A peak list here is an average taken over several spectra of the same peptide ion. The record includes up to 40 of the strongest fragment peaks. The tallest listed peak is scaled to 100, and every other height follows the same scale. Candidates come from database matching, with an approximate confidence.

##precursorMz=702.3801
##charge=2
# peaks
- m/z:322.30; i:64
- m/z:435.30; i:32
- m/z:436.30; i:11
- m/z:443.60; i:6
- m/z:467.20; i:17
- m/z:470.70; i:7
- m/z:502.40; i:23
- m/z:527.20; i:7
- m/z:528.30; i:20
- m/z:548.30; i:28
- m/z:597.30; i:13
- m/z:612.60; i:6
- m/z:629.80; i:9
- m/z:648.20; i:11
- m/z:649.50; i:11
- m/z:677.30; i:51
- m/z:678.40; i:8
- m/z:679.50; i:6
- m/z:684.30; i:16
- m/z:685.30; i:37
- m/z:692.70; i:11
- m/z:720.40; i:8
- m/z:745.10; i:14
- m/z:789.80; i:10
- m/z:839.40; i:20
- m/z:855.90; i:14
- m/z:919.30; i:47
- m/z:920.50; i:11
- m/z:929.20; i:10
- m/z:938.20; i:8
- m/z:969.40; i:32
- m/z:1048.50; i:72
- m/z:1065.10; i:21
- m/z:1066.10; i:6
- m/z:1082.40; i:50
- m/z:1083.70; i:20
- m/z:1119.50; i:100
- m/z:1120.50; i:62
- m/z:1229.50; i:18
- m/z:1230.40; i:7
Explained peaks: 322.30: y2 | 435.30: y3 | 548.30: y4 | 677.30: y5 | 919.30: y7 | 1048.50: y8 | 1119.50: y9 | 969.40: b9 | 1082.40: b10 | 1229.50: b11 | 467.20: b5-H2O | 436.30: y3 isotope | 678.40: y5 isotope | 1120.50: y9 isotope | 1230.40: b11 isotope
Assignment: NGLAEELELLFR (0.99)
PTMs: none | Monoisotopic mass: 1402.7456 Da | Share of listed intensity explained: 65% | From protein: ESCRT-I complex subunit vps23 (sst6, Q7Z992) | Residues: 25-36 | Residues whose order the peaks leave open: N1-L3, E6-L7

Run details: Organism: Schizosaccharomyces pombe. Fragmentation mode: CID. Expect fragment mass errors of up to 0.5 m/z.